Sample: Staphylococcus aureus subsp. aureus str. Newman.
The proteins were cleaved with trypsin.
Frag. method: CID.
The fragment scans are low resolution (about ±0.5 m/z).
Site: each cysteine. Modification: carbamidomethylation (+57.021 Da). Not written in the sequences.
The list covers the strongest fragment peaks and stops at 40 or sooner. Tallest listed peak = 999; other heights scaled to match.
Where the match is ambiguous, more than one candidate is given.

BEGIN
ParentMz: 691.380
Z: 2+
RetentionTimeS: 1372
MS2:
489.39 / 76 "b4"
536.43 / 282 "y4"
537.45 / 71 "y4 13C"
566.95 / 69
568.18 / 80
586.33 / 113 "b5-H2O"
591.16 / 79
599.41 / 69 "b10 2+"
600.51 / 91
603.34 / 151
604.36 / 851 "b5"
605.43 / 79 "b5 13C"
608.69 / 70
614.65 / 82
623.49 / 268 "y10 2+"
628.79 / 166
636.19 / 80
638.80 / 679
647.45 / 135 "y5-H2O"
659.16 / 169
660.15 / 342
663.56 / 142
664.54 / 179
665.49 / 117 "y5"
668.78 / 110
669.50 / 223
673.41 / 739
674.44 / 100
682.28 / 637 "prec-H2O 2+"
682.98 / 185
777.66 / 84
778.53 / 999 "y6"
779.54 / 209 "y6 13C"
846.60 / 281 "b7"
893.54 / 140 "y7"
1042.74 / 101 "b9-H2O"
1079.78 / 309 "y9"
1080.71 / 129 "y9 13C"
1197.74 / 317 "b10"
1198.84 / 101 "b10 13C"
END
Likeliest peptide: K[+8.0142]R[+10.0083]GEDIELTHR[+10.0083]
Conf.: 99%
Modified residues: a heavy SILAC label on K1, a heavy SILAC label on R2 and a heavy SILAC label on R11 | Molecular formula: C38[13C]18H96N10[15N]10O19 | Explained intensity: 58% | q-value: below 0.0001 | Protein match: Transcriptional regulatory protein WalR (walR, A6QD57) | Location: 151-161 | Residues whose order the peaks leave open: G3-E4, L8-H10